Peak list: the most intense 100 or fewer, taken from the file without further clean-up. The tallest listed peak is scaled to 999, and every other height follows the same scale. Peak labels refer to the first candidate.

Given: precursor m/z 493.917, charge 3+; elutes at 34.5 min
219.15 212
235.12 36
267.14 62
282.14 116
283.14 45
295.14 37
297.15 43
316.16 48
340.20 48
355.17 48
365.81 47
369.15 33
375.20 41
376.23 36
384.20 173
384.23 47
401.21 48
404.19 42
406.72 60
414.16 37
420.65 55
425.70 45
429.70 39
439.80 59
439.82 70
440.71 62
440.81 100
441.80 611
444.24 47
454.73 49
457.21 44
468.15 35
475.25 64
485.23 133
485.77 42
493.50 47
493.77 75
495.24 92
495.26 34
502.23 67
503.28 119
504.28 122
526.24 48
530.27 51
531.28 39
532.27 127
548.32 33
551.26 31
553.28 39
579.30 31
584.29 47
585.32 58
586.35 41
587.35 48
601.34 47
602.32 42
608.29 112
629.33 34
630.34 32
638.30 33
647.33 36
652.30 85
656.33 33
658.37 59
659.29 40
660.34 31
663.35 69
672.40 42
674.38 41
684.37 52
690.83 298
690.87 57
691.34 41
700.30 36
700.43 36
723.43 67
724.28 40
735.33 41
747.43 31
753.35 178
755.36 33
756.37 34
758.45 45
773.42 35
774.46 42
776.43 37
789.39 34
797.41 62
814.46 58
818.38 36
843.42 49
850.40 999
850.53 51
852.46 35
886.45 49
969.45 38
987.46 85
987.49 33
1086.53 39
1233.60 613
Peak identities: 404.19 = y4; 551.26 = y5; 652.30 = y6; 753.35 = y7; 850.40 = y8; 425.70 = y8++; 987.46 = y9; 1086.53 = y10; 1233.60 = y11; 690.83 = y12++; 735.33 = y7-H2O; 969.45 = y9-H2O; 485.23 = y9-H2O++; 608.29 = y11-H2O++; 219.15 = a2; 384.20 = int(FVH)
Best match: VFFVHPTTFDGGR (prob. 99%)
Mods: none
Theoretical neutral mass: 1478.7306 Da
Matched intensity: 40%
Cleavage: one end was not made by the enzyme

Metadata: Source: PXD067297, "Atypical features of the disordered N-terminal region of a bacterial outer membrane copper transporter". The sample originates from Caulobacter vibrioides NA1000. Experimental condition: strain: NA1000; medium: PYE. The digest was prepared with trypsin. Instrument: timsTOF Pro.